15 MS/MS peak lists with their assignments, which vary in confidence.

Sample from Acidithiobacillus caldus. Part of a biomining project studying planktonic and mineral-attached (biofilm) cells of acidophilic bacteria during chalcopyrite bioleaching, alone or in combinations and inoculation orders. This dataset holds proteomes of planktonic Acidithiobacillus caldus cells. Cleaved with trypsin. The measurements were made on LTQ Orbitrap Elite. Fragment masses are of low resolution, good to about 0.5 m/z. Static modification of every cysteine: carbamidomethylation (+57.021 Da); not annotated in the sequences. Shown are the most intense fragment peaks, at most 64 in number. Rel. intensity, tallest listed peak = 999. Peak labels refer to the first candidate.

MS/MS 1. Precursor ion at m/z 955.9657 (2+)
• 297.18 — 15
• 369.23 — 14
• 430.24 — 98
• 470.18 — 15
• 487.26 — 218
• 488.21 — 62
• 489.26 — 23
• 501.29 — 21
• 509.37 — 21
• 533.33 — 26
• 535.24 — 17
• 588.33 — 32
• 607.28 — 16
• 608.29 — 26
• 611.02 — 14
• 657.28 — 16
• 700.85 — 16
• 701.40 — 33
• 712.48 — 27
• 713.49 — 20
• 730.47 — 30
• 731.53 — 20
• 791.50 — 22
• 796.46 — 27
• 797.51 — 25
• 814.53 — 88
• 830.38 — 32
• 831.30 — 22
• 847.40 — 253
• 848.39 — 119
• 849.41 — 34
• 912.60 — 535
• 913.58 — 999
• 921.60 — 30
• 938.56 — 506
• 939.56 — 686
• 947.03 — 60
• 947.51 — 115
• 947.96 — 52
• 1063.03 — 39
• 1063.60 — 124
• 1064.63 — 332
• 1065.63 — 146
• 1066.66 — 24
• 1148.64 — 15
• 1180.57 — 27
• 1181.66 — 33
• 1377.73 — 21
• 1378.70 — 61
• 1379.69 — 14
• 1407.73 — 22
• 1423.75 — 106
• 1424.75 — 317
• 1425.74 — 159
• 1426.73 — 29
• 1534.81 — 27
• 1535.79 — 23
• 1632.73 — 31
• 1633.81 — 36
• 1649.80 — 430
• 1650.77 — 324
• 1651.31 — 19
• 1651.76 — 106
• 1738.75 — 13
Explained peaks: no assignments
Hits: no reliable match
Precursor neutral mass: 1909.917 Da

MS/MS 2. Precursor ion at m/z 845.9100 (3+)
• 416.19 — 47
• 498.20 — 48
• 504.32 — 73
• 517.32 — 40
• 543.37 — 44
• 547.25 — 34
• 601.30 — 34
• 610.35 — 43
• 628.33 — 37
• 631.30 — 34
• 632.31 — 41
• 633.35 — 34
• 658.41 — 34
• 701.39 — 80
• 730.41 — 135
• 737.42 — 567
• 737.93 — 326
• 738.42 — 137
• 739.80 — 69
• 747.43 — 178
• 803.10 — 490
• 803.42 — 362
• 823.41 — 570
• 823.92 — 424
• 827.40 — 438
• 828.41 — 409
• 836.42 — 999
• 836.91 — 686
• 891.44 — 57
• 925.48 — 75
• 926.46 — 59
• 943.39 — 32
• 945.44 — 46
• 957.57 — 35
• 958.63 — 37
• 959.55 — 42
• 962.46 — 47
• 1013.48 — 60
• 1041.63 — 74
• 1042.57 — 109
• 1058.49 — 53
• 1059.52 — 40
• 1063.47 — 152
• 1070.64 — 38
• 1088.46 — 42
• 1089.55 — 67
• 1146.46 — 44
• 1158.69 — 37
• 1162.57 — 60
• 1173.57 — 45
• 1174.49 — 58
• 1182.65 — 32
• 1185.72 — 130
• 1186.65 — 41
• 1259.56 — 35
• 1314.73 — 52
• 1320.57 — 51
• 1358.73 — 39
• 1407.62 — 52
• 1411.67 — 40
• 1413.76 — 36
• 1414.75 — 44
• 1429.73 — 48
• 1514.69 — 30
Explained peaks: no assignments
Hits: no confident match
Precursor neutral mass: 2534.708 Da

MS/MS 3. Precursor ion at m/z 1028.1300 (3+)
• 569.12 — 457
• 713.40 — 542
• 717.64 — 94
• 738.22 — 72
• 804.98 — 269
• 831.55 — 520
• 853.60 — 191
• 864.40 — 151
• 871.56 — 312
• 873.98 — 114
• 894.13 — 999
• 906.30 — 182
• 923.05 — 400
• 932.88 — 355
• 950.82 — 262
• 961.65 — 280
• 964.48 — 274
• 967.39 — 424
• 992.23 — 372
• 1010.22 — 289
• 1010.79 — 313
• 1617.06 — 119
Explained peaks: no assignments
Hits: no peptide assigned
Precursor neutral mass: 3081.368 Da

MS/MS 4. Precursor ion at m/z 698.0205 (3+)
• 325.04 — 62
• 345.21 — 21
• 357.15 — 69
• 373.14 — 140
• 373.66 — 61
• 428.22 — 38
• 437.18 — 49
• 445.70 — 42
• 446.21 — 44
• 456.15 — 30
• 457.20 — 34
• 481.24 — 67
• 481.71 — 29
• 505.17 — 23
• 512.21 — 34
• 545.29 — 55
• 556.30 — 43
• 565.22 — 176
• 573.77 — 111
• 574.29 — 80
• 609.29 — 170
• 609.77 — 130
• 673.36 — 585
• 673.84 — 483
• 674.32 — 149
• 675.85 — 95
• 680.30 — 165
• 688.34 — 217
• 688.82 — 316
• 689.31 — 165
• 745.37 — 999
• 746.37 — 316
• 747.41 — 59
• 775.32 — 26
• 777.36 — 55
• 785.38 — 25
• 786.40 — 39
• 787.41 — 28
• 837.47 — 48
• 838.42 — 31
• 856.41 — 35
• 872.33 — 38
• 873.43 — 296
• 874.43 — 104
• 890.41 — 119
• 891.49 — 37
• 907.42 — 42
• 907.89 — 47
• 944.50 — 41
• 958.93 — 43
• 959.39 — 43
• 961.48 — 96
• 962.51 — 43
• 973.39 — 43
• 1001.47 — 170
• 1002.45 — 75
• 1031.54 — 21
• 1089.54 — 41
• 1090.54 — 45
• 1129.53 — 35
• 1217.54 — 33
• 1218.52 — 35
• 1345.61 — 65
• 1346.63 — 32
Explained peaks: no assignments
Hits: no reliable match
Precursor neutral mass: 2091.040 Da

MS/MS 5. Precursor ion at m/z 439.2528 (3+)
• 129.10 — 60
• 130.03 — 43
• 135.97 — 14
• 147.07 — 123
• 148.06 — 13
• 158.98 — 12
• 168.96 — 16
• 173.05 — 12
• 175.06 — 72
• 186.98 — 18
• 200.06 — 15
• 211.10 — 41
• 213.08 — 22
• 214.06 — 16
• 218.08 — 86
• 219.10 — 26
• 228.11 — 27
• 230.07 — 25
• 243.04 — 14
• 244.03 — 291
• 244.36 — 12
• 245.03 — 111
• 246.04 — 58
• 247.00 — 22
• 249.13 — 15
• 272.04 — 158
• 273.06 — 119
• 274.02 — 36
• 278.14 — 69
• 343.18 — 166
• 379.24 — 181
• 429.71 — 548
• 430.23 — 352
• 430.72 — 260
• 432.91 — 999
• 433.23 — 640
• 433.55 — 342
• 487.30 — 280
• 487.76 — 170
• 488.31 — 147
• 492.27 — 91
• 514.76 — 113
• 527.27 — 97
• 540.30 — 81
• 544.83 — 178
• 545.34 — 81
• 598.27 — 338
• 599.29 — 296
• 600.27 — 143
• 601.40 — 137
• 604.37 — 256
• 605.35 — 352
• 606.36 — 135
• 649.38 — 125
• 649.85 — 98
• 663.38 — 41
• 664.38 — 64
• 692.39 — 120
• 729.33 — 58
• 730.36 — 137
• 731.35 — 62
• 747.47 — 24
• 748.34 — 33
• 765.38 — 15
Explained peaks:
* 175.06 = y1
* 488.31 = y4
* 379.24 = y6 2+
* 487.30 = y8 2+
* 544.83 = y9 2+
* 228.11 = b2
* 343.18 = b3
* 430.23 = b4
* 514.76 = b9 2+
* 211.10 = b2-NH3
* 433.23 = parent-H2O 3+
Hits:
1) ARDSERLVTIR (confidence 0.90)
Precursor error: -0.2 ppm
Precursor neutral mass: 1314.737 Da

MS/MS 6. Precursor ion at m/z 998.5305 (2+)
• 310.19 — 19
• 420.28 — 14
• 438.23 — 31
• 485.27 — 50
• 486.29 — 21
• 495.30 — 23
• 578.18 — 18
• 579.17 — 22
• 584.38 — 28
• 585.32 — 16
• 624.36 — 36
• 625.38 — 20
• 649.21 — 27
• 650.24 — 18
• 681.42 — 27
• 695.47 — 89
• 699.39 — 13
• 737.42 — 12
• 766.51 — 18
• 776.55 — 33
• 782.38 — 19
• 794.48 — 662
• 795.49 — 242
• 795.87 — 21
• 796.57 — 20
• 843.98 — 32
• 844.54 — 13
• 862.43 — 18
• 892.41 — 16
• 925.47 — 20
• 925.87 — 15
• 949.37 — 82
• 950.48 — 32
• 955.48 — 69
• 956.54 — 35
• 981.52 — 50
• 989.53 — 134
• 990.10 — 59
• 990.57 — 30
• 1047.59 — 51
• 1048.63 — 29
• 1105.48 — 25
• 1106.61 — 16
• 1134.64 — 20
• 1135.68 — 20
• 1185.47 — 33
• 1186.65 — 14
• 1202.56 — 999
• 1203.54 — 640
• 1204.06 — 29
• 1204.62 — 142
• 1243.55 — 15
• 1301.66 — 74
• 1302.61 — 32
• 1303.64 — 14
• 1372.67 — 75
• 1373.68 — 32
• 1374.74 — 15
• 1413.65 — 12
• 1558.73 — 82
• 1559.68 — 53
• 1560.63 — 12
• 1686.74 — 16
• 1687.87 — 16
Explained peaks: no assignments
Hits: unidentified
Precursor neutral mass: 1995.046 Da

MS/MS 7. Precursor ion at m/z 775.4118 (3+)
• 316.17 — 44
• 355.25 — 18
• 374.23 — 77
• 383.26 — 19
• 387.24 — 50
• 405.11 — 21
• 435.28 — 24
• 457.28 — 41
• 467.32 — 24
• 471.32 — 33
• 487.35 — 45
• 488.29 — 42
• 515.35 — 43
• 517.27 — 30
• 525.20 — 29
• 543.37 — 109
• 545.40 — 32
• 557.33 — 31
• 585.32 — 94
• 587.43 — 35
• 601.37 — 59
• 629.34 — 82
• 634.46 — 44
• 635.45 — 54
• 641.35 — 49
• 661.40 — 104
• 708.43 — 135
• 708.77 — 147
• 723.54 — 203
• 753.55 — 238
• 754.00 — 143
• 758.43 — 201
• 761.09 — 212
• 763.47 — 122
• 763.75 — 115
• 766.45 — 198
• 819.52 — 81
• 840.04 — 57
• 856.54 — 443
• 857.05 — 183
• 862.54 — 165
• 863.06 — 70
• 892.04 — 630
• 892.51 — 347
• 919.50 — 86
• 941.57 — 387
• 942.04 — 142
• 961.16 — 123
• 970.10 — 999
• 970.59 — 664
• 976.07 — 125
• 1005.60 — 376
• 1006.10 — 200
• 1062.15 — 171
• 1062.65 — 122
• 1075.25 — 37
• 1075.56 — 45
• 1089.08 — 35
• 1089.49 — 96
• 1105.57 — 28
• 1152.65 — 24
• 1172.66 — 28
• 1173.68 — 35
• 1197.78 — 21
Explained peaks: no assignments
Hits: unassigned
Precursor neutral mass: 2323.214 Da

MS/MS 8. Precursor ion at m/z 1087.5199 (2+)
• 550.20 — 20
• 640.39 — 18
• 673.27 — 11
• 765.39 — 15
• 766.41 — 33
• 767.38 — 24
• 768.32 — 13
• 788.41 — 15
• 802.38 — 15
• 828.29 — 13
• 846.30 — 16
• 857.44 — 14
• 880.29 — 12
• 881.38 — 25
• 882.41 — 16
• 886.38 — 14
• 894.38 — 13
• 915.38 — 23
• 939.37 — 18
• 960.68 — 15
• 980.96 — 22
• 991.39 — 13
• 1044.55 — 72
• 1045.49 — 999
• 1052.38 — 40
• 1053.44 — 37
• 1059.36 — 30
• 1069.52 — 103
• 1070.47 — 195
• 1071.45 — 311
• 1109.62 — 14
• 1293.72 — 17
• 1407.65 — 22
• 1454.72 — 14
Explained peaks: no assignments
Hits: unidentified
Precursor neutral mass: 2173.025 Da

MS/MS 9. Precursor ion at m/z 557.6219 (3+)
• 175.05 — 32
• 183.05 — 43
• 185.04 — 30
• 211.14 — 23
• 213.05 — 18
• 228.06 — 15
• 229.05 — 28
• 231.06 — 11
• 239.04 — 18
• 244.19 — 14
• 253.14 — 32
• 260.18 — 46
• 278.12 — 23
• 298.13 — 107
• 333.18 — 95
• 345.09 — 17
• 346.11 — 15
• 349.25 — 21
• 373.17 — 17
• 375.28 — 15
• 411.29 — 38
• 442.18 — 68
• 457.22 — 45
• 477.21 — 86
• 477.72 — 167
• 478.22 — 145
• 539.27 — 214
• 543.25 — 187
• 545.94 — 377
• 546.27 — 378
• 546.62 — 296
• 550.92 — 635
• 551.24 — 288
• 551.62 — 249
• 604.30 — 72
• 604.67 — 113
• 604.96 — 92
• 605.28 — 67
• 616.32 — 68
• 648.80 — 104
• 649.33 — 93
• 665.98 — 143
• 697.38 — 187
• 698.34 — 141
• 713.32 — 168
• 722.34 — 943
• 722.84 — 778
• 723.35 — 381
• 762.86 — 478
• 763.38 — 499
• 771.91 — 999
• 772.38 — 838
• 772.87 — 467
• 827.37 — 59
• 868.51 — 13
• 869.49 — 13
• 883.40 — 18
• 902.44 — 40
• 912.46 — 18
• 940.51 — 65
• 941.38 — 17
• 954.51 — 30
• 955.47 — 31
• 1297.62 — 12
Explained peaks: no assignments
Hits: unidentified
Precursor neutral mass: 1669.844 Da

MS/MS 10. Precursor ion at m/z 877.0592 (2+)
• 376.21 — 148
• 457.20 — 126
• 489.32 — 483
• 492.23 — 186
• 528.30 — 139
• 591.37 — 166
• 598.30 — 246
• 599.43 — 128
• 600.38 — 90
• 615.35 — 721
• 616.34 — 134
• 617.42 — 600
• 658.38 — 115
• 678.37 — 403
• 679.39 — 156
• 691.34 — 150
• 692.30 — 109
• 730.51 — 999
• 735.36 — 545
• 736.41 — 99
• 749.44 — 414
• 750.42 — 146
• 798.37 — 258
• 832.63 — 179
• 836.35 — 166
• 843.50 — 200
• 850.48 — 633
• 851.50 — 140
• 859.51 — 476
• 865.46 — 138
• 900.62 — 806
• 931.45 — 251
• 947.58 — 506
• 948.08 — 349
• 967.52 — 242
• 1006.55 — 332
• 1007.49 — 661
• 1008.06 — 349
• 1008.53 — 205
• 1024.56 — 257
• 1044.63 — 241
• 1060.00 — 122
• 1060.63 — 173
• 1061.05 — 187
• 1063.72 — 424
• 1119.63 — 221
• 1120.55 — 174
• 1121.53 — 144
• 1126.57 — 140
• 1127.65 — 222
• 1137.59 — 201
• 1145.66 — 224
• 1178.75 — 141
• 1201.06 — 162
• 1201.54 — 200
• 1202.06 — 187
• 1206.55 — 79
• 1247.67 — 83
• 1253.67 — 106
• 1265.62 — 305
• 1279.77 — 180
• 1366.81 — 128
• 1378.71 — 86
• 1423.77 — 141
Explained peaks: no assignments
Hits: not identified
Precursor neutral mass: 1752.104 Da

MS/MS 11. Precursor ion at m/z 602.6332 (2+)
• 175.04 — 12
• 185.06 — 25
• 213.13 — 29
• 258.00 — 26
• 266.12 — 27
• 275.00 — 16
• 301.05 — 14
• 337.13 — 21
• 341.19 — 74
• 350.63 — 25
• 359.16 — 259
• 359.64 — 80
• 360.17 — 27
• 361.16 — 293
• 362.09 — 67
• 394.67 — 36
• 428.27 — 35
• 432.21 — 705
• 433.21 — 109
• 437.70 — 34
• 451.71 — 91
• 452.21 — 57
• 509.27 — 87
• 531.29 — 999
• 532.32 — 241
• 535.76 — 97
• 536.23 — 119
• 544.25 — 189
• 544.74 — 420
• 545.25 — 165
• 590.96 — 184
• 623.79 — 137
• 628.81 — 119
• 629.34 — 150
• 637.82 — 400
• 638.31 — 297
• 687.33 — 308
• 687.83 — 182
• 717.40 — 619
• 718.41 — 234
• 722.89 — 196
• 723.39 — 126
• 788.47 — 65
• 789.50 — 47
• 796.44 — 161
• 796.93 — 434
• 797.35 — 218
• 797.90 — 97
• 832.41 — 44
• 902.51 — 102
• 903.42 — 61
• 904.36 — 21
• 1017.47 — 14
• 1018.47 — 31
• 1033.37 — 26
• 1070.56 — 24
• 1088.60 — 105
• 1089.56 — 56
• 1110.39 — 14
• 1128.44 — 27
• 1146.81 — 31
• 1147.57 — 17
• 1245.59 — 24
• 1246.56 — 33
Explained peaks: no assignments
Hits: unassigned
Precursor neutral mass: 1203.252 Da

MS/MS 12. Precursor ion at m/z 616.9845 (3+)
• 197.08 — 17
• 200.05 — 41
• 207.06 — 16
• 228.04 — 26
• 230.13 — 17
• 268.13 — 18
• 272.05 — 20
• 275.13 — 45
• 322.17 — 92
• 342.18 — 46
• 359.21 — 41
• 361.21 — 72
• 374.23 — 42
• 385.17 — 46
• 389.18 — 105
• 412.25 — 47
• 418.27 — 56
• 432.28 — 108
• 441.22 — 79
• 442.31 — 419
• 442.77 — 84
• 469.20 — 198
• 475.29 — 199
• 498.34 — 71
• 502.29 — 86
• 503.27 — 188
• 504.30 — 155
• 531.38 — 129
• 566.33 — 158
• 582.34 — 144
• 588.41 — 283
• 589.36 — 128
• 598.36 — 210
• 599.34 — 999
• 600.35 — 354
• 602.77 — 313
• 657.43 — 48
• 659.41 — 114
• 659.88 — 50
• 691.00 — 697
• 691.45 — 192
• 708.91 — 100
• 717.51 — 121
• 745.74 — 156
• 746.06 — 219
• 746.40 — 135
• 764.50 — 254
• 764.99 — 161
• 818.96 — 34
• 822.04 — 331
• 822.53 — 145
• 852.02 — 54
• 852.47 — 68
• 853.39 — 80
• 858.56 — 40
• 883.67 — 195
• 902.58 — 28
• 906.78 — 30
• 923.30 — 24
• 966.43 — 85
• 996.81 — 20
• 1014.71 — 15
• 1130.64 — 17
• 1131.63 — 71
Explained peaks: no assignments
Hits: not identified
Precursor neutral mass: 1847.932 Da

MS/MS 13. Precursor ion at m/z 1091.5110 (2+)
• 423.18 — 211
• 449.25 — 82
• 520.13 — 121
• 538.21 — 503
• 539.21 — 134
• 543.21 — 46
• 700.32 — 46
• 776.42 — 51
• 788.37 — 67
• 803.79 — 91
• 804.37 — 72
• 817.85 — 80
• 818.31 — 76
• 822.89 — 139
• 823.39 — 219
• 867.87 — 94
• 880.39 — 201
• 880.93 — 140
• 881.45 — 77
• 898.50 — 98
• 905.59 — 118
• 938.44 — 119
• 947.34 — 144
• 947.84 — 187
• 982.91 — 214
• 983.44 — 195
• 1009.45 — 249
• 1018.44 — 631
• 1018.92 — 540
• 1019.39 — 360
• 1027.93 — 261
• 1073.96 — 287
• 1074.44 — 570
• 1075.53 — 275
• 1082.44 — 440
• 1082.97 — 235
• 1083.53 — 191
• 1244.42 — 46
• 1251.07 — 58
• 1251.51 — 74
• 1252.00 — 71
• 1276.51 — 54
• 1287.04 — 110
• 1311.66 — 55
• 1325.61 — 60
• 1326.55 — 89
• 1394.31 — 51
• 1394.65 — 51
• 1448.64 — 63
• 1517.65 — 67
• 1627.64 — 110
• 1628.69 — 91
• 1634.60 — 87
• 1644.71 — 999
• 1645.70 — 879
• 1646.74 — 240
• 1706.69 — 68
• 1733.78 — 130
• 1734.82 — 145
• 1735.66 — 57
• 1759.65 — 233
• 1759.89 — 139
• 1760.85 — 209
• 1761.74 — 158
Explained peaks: no assignments
Hits: unassigned
Precursor neutral mass: 2181.007 Da

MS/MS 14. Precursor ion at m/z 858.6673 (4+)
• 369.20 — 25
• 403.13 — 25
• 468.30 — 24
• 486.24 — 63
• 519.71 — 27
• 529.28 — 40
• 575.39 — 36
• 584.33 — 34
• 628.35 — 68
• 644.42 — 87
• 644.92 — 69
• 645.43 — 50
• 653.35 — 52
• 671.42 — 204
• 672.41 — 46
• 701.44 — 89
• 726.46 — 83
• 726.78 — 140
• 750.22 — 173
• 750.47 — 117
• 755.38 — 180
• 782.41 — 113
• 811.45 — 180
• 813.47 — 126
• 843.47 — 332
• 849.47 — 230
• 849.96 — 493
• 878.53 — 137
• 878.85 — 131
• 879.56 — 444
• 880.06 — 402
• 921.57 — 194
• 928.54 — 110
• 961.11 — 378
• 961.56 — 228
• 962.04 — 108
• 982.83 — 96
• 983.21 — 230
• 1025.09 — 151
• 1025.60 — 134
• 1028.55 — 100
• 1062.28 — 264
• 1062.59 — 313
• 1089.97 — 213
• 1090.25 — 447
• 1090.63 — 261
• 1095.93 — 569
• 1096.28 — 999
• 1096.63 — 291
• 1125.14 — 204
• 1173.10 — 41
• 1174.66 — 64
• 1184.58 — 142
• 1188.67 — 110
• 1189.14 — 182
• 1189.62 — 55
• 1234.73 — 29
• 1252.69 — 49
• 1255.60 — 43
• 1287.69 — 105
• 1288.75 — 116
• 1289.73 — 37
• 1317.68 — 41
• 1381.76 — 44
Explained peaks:
* 486.24 = y4
* 671.42 = y6
* 928.54 = y8
* 1184.58 = y10
* 1255.60 = y11
* 628.35 = y11 2+
* 1174.66 = y20 2+
* 369.20 = b7 2+
* 879.56 = b16 2+
* 961.11 = b17 2+
* 1025.09 = b18 2+
* 726.46 = b19 3+
* 750.22 = b20 3+
* 1188.67 = b21 2+
* 1252.69 = b22 2+
* 878.53 = b23 3+
* 1062.59 = b28 3+
* 1096.28 = b29 3+
* 468.30 = y4-H2O
* 653.35 = y6-H2O
* 782.41 = y7-NH3
* 982.83 = y25 3+ or b26 3+
* 672.41 = y6 isotope
Hits:
1) GGFQPLHLHPVNFEALYQQAQQEQGQHTTQ (confidence 0.99)
Precursor error: -1.2 ppm
Taxon: Acidithiobacillus caldus
Precursor neutral mass: 3430.640 Da

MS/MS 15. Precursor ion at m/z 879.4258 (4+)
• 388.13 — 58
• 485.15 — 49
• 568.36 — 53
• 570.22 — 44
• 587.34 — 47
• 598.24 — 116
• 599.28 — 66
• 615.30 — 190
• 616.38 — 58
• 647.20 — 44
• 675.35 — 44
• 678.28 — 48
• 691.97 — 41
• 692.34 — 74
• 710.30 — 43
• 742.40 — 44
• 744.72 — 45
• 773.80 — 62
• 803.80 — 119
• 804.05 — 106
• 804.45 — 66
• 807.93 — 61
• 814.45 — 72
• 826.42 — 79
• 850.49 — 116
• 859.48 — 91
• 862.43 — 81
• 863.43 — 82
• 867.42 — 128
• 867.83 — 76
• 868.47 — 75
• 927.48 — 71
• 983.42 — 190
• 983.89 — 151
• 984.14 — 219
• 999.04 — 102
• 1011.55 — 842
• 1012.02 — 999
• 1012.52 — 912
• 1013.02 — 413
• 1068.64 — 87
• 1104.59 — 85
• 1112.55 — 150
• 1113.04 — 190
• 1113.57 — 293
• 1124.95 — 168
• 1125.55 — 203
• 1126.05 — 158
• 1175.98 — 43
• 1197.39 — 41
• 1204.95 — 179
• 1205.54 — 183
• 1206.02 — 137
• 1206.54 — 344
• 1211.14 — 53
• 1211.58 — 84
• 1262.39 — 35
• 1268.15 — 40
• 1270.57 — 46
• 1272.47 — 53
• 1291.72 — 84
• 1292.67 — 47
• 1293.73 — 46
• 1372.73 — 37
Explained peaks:
* 587.34 = y11 2+
* 1270.57 = y12
* 692.34 = y13 2+
* 1112.55 = y21 2+
* 568.36 = b6
* 867.42 = b9
* 1291.72 = b13
* 859.48 = b17 2+
* 850.49 = b9-NH3 or b17-H2O 2+
* 1292.67 = b13 isotope
Hits:
1) VSPLGNPAMPMPVPMPTLAMVLPGM[+15.9949]EGMATAMMK (confidence 0.25)
2) VSPLGNPAMPMPVPMPTLAMVLPGMEGM[+15.9949]ATAMMK (confidence 0.10)
3) VSPLGNPAMPMPVPMPTLAMVLPGMEGMATAM[+15.9949]MK (confidence 0.10)
4) VSPLGNPAMPMPVPMPTLAMVLPGMEGMATAMM[+15.9949]K (confidence 0.10)
5) anything else (confidence 0.45)
Precursor neutral mass: 3513.674 Da